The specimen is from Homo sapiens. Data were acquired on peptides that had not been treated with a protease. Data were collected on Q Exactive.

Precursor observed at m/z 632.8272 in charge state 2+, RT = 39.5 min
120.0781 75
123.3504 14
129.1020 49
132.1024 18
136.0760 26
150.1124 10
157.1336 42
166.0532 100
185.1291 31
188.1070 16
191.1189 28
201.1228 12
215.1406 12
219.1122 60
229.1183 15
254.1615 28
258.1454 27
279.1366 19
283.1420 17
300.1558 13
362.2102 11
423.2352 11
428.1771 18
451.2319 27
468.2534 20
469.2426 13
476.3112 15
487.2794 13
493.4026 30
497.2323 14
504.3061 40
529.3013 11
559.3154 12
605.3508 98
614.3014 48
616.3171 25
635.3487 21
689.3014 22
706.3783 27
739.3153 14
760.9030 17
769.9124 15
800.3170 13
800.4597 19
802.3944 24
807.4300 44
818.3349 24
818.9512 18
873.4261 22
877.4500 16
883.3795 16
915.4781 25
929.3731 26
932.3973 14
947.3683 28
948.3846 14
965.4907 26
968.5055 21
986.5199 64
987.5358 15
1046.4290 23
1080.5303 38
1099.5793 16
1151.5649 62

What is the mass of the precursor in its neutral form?
Subtract 1.00728 from the m/z and multiply the result by 2: 1263.640 Da.

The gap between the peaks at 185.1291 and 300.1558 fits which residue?
The peaks are 115.0267 apart, matching aspartate (D) with residue mass 115.0269.

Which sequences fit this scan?
IADGTTAKDLIM[Oxidation], probability 99%

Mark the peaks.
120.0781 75 ?
123.3504 14 ?
129.1020 49 ?
132.1024 18 ?
136.0760 26 ?
150.1124 10 ?
157.1336 42 a2
166.0532 100 y1
185.1291 31 b2
188.1070 16 ?
191.1189 28 ?
201.1228 12 ?
215.1406 12 y2-CH4SO
219.1122 60 ?
229.1183 15 ?
254.1615 28 ?
258.1454 27 ?
279.1366 19 y2
283.1420 17 ?
300.1558 13 b3
362.2102 11 ?
423.2352 11 ?
428.1771 18 ?
451.2319 27 ?
468.2534 20 ?
469.2426 13 ?
476.3112 15 ?
487.2794 13 ?
493.4026 30 ?
497.2323 14 ?
504.3061 40 ?
529.3013 11 ?
559.3154 12 ?
605.3508 98 ?
614.3014 48 ?
616.3171 25 ?
635.3487 21 y5
689.3014 22 ?
706.3783 27 y6
739.3153 14 ?
760.9030 17 ?
769.9124 15 ?
800.3170 13 ?
800.4597 19 ?
802.3944 24 ?
807.4300 44 y7
818.3349 24 ?
818.9512 18 ?
873.4261 22 b9
877.4500 16 ?
883.3795 16 ?
915.4781 25 ?
929.3731 26 ?
932.3973 14 ?
947.3683 28 ?
948.3846 14 ?
965.4907 26 y9
968.5055 21 b10-H2O
986.5199 64 b10
987.5358 15 ?
1046.4290 23 ?
1080.5303 38 y10
1099.5793 16 b11
1151.5649 62 y11

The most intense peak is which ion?
The identity of the m/z 166.0532 peak is y1: the last residue (M), charge 1+.

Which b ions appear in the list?
b2, b3, b9, b10 and b11.

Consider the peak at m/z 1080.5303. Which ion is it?
The signal at m/z 1080.5303 is annotated y10: the last 10 residues (DGTTAKDLIM), charge 1+.

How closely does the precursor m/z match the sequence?
The theoretical value, m/z 632.8263, yields a relative error of +1.4 ppm.